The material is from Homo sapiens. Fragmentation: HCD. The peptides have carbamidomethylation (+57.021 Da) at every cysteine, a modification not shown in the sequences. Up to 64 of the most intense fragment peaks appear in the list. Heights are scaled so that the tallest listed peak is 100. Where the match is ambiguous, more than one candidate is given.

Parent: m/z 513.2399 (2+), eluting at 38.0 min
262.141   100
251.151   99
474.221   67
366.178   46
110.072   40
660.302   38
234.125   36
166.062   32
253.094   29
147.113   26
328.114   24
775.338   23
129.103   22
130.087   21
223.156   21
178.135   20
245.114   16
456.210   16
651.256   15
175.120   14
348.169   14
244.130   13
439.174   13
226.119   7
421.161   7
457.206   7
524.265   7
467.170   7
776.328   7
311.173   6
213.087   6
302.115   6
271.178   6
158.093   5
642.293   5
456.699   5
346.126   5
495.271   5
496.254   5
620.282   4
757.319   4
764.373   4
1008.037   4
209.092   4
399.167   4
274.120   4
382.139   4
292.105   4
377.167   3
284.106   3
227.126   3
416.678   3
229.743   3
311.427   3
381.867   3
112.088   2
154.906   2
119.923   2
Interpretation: LHDWPDDK
Conf.: 99%
PTMs: none
Molecular formula: C46H64N12O15
Theoretical neutral mass: 1024.4614 Da
Precursor error: +3.7 ppm
Intensity explained: 71%
Backbone bonds with an ion: 7 of 7
Neutral mass: 1024.465 Da
Order taken from the database: none
Fragment ions: 147.113 = y1 +K; 262.141 = y2 +D; 377.167 = y3 +D; 474.221 = y4 +P; 660.302 = y5 +W; 456.699 = y7^2 +HD; 251.151 = b2 +LH; 366.178 = b3 +D; 129.103 = y1-H2O; 130.087 = y1-NH3; 244.130 = y2-H2O; 245.114 = y2-NH3; 456.210 = y4-H2O; 642.293 = y5-H2O; 757.319 = y6-H2O; 348.169 = b3-H2O; 223.156 = a2; 213.087 = internal PD; 253.094 = internal HD; 274.120 = internal DW-CO; 302.115 = internal DW; 328.114 = internal PDD; 399.167 = internal DWP; 439.174 = internal HDW; 110.072 = imm H